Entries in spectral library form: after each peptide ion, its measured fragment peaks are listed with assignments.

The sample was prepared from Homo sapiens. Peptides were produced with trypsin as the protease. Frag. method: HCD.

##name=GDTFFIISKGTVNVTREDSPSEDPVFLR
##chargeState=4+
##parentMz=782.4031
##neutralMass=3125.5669
# mass | Relative | Annotation
120.082 | 20 | imm F
129.103 | 9 | 
169.134 | 5 | 
175.120 | 7 | y1
199.181 | 6 | 
216.135 | 9 | int(SK)
221.129 | 10 | int(TF-CO)
233.166 | 10 | int(FI-CO)
249.124 | 5 | int(TF)
256.093 | 12 | b3-H2O
261.161 | 11 | int(FI)
274.105 | 17 | b3
295.145 | 7 | int(FF)
316.201 | 19 | y5++
375.167 | 13 | 
392.994 | 6 | 
393.177 | 6 | a4
403.163 | 13 | b4-H2O
421.171 | 6 | b4
429.162 | 4 | int(EDSP)
435.273 | 16 | y3
530.279 | 8 | y9++
534.340 | 9 | y4
550.233 | 6 | b5-H2O
568.243 | 7 | b5
631.395 | 100 | y5
681.327 | 7 | b6
746.424 | 14 | y6
749.390 | 11 | y20+++
778.399 | 18 | y21+++
810.087 | 5 | 
810.424 | 7 | 
816.095 | 19 | y22+++
824.408 | 11 | y14++
847.787 | 6 | 
853.791 | 23 | y23+++
873.941 | 7 | y15++
875.460 | 8 | y7
897.139 | 6 | 
902.812 | 30 | y24+++
908.446 | 5 | 
930.961 | 19 | y16++
951.840 | 9 | y25+++
962.500 | 7 | y8
964.980 | 8 | 
972.486 | 6 | 
980.494 | 5 | y17++
1017.419 | 6 | 
1026.012 | 5 | b19-NH3++
1031.507 | 7 | 
1034.512 | 7 | 
1035.031 | 5 | 
1038.516 | 5 | 
1059.534 | 36 | 
1117.549 | 4 | 
1123.580 | 5 | y20++
1146.584 | 8 | y10
1158.596 | 6 | 
1167.093 | 15 | y21++
1224.144 | 9 | 
1230.529 | 5 | 
1248.605 | 5 | b23++
1487.662 | 5 | 
1488.664 | 6 | 
Posterior probability: 0.99

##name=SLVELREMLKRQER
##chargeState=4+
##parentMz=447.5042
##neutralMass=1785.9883
# mass | Relative | Annotation
120.081 | 1 | 
128.107 | 4 | 
129.102 | 3 | 
149.023 | 18 | 
149.044 | 8 | 
150.045 | 2 | 
151.042 | 3 | 
167.034 | 3 | 
167.055 | 3 | 
169.052 | 1 | 
173.128 | 74 | a2
175.119 | 11 | y1
185.165 | 2 | 
201.123 | 16 | b2
223.063 | 3 | 
225.042 | 2 | 
227.040 | 3 | 
229.118 | 3 | int(VE)
326.986 | 5 | 
341.015 | 4 | 
342.018 | 5 | 
343.015 | 22 | 
344.994 | 4 | 
359.028 | 16 | 
360.029 | 17 | 
361.026 | 86 | 
431.087 | 7 | 
432.219 | 3 | y3
453.594 | 37 | y10+++
480.774 | 7 | y7++
485.262 | 1 | 
490.606 | 3 | 
490.936 | 5 | 
496.608 | 13 | y11+++
509.618 | 1 | 
509.956 | 2 | 
515.625 | 1 | 
518.616 | 1 | 
523.626 | 2 | 
523.956 | 9 | 
528.284 | 1 | 
529.631 | 100 | y12+++
536.285 | 1 | y8-H2O++
545.296 | 3 | y8++
567.325 | 8 | y13+++
578.338 | 1 | 
578.832 | 2 | 
592.833 | 2 | 
602.335 | 1 | 
627.345 | 2 | 
650.373 | 1 | 
671.372 | 6 | y10-NH3++
693.394 | 1 | 
699.393 | 1 | y5-NH3
706.887 | 6 | 
715.393 | 2 | 
715.893 | 3 | 
726.888 | 1 | 
727.381 | 2 | 
735.897 | 4 | y11-NH3++
Posterior probability: 0.99